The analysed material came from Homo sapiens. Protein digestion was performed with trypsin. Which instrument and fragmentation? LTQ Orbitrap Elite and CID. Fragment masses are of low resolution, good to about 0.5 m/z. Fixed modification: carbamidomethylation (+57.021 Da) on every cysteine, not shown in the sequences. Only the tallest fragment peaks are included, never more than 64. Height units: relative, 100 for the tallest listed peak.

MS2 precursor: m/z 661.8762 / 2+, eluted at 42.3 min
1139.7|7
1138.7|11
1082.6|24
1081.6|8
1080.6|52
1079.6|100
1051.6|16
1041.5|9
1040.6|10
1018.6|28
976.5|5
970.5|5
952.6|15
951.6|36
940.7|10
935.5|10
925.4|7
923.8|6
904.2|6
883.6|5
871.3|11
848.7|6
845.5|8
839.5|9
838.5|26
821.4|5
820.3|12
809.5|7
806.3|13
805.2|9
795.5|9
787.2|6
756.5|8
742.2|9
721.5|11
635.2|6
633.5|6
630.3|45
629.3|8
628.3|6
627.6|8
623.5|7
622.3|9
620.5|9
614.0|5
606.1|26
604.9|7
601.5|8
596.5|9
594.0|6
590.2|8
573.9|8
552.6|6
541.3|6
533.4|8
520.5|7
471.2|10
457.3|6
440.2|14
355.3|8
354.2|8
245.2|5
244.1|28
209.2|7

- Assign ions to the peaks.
  1079.6 (b10); 1080.6 (b10+i); 951.6 (b9); 244.1 (y2); 838.5 (b8); 1051.6 (a10); 952.6 (b9+i); 440.2 (b4); 1138.7 (y11); 839.5 (b8+i); 355.3 (y3-NH3); 354.2 (y3-H2O); 1139.7 (y11+i); 633.5 (b6-NH3); 883.6 (y8); 970.5 (y9)

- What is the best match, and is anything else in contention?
  - (+27.99)-RPASPISTIQPK (confidence 85%)

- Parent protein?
  Complement component C8 gamma chain (C8G, P07360), residues 28 to 39.